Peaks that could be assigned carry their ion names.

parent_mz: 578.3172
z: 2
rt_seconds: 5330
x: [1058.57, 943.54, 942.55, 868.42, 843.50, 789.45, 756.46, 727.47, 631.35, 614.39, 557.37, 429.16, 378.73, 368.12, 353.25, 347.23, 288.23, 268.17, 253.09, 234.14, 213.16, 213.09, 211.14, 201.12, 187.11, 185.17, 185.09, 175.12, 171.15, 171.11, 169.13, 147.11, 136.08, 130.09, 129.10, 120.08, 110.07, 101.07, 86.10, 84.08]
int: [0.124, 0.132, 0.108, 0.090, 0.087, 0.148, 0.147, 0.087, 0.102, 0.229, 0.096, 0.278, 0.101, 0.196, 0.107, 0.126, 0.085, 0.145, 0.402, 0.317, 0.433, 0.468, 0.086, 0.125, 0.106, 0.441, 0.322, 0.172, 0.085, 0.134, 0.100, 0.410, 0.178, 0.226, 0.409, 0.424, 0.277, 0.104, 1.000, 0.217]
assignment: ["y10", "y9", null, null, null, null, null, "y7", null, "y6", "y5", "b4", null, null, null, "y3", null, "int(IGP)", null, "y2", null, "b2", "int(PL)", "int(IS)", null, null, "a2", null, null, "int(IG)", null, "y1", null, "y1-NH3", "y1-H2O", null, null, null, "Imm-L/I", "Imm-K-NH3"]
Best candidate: PDTDIGPLISK
Probability correct: 99%
Modifications: none
Error: +1.3 ppm
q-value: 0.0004
Protein match: Probable methylmalonate-semialdehyde/malonate-semialdehyde dehydrogenase [acylating], mitochondrial (alh-8, P52713)
Organism: Caenorhabditis elegans
Measured neutral mass: 1154.620 Da
Order not shown by the fragments: T3-D4, P7-L8

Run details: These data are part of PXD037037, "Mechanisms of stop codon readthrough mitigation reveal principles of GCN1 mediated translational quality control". The study covers Caenorhabditis elegans and Homo sapiens. Digestion protease: trypsin. Data were collected with HCD fragmentation on Q Exactive HF.